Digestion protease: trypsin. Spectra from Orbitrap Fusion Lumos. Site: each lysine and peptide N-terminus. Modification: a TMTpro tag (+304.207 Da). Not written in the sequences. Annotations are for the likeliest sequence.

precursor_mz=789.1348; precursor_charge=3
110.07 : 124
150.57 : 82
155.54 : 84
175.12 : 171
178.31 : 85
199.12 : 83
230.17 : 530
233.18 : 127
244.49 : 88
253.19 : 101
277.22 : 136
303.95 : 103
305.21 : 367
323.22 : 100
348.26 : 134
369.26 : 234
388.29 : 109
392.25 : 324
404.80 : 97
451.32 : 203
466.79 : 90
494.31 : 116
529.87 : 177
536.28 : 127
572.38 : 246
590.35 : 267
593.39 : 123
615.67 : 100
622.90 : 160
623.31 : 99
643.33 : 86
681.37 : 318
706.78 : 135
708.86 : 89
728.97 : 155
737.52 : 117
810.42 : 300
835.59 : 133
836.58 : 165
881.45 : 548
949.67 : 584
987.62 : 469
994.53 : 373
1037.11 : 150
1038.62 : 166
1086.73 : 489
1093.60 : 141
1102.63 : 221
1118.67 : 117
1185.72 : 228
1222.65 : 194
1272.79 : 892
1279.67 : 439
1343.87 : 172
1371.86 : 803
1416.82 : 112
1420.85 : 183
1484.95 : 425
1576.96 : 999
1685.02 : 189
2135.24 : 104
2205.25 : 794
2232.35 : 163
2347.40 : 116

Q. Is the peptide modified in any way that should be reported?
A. No reportable modification.

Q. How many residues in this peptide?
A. It contains 13 residues.

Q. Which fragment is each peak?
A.
681.37: y3 +KDD
810.42: y4 +E
881.45: y5 +A
994.53: y6 +I
1093.60: y7 +V
1222.65: y8 +E
1279.67: y9 +G
737.52: b1 +K
369.26: b1^2
836.58: b2 +V
949.67: b3 +L
1086.73: b4 +H
572.38: b5^2 +G
1272.79: b6 +E
1371.86: b7 +V
1484.95: b8 +I
1685.02: b10 +AE
2232.35: b12 +KD
1343.87: a7
110.07: immonium H
305.21: tag ion

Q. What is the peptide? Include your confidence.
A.
#1 KVLHGEVIAEKDD (0.99)

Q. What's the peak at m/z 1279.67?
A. m/z 1279.67 is due to y9, that is, the last 9 residues (GEVIAEKDD), charge 1+.